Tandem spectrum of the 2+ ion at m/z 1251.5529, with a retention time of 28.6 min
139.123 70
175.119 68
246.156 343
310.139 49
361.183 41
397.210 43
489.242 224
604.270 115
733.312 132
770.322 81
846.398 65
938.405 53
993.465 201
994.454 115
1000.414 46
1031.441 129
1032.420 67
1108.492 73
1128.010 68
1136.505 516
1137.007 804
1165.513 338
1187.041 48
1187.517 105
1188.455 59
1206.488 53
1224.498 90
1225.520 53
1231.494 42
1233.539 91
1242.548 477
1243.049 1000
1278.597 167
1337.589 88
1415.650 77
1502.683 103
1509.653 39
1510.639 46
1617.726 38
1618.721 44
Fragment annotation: y1 (175.119), y2 (246.156), y3 (361.183), y4 (489.242), y5 (604.270), y6 (733.312), y7 (846.398), y8 (993.465), y9 (1108.492), y10 (1165.513), y11 (1278.597), y12 (1415.650), y13 (1502.683), y14 (1617.726), y16++ (938.405), y18++ (1031.441), y20++ (1136.505), b9 (1000.414), b11 (1224.498), b12 (1337.589), b3-H2O (310.139), b11-H2O (1206.488), parent-H2O++ (1242.548), internal PIGE (397.210), y20++ M+1 (1137.007), parent-H2O++ M+1 (1243.049), y14 M+1 (1618.721)
Candidate sequences: {"ETPIGEEEDSHLGDFIEDQDAR": "99%"}
Elemental formula: C104H156N28O44; Theoretical neutral mass: 2501.0830 Da; Matched intensity: 86%; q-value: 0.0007; Measured neutral mass: 2501.091 Da; Peptide ends: one end was not made by the enzyme

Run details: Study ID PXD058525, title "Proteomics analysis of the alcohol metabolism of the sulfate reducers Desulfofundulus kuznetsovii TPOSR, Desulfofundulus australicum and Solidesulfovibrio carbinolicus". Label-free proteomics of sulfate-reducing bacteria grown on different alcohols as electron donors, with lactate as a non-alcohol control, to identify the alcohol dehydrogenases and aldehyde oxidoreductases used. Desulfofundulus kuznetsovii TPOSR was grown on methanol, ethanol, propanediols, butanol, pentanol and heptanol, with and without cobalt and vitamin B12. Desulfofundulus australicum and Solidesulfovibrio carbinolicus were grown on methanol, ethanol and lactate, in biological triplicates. The sample: organism: Desulfofundulus kuznetsovii; strain: TPOSR; material: cells; genotype: wild type; treatment: electron donor: butanol; dose: 5 mM; medium: sulfate basal medium with cobalt and vitamin B12; time: mid-exponential phase; setting: 55 °C. The digestion used trypsin. Recorded with HCD fragmentation (instrument: Orbitrap Exploris 480).